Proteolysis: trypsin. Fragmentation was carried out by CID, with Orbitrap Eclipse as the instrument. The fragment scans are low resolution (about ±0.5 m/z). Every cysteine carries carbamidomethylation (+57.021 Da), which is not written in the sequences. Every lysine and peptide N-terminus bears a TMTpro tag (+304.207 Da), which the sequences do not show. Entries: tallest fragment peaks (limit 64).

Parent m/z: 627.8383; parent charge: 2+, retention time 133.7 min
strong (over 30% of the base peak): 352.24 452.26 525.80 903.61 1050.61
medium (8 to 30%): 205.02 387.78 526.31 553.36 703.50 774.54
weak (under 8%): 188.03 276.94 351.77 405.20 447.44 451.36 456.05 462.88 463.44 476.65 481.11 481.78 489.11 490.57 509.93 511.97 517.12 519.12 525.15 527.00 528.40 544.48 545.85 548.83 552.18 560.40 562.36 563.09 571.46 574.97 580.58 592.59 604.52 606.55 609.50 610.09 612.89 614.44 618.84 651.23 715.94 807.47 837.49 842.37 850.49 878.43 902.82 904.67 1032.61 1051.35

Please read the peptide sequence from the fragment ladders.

The 2+ precursor ion, m/z 627.8383, has neutral mass 1253.662 Da.

Starting from water plus a proton (19.018), the y series reads from the C-terminus:
y1 205.02: +186.00 = W
y2 352.24: +147.22 = F
y3 481.11: +128.87 = E
y4 552.18: +71.07 = A
y5 651.23: +99.05 = V
Whole peptide (MH+) minus the last y ion: 603.44 = perhaps L/I + W, after taking off the terminal +304.21 (order unknown)

b ladder from the N-terminus, baseline proton = 1.007:
b ion 604.52: +603.51 = perhaps L/I + W, after taking off the terminal +304.21 (order unknown)
b ion 703.50: +98.98 = V
b ion 774.54: +71.04 = A
b ion 903.61: +129.07 = E
b ion 1050.61: +147.00 = F
Between the last b ion and the whole peptide (MH+ - H2O): 186.05 = W

Putting the steps together: [gap 603.51]VAEFW. This is not a full sequence.

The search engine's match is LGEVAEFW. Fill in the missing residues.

603.51 Da is (+304.21)-LGE, whose residues add up to 603.355.
Whole peptide: calculated 1253.662 Da, measured 1253.662.

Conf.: 99%
What each peak is: 903.61 [b6]; 1050.61 [b7]; 352.24 [y2]; 774.54 [b5]; 205.02 [y1]; 703.50 [b4]; 618.84 [parent-H2O++]; 604.52 [b3]; 552.18 [y4]; 904.67 [b6 isotope]; 481.11 [y3]; 651.23 [y5]